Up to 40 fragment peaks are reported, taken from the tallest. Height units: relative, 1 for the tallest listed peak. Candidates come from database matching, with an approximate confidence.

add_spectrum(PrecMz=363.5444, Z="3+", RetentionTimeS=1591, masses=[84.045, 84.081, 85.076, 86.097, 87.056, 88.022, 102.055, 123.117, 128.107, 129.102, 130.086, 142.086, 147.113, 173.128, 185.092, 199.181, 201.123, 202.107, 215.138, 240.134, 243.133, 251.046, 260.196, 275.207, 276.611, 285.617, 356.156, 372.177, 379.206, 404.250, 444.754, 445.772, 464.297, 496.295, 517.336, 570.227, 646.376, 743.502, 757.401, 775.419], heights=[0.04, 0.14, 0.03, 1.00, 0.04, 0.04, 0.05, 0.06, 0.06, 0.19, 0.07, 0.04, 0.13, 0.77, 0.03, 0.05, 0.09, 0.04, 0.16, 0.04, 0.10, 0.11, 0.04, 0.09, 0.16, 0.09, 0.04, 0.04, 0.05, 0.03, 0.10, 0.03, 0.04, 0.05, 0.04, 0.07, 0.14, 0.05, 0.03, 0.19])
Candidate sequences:
1) SIIEELEKK 98%
Modifications: none; Elemental formula: C48H85N11O17; Error: -1.0 ppm; Explained intensity: 76%; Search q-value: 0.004; Protein: Angiopoietin-2 (ANGPT2, O15123); Location: 225-233; Taxon: Homo sapiens; Neutral mass: 1087.611 Da; Order not fixed by the main ion series: S1-I2
Peak labels: 86.097 -> imm L/I, 173.128 -> a2, 129.102 -> y1-H2O, 775.419 -> y6, 215.138 -> internal IE-CO, 84.081 -> imm K-NH3, 646.376 -> y5, 147.113 -> y1, 444.754 -> y7^2+, 243.133 -> internal IE, 201.123 -> b2, 275.207 -> y2, 130.086 -> y1-NH3, 379.206 -> y6-H2O^2+, 102.055 -> imm E, 517.336 -> y4, 372.177 -> internal IEE, 84.045 -> imm E-H2O, 757.401 -> y6-H2O, 404.250 -> y3

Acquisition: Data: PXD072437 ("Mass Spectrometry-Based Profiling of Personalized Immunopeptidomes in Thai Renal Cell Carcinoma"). The specimen is from Homo sapiens. Sample conditions: material: kidney tumour tissue; clinical group: renal cell carcinoma; extract: HLA class I immunopeptides (W6/32 immunoprecipitation); fraction: 4. Was there a digestion step? No, the peptides were measured without protease treatment. These spectra were measured on Q Exactive HF.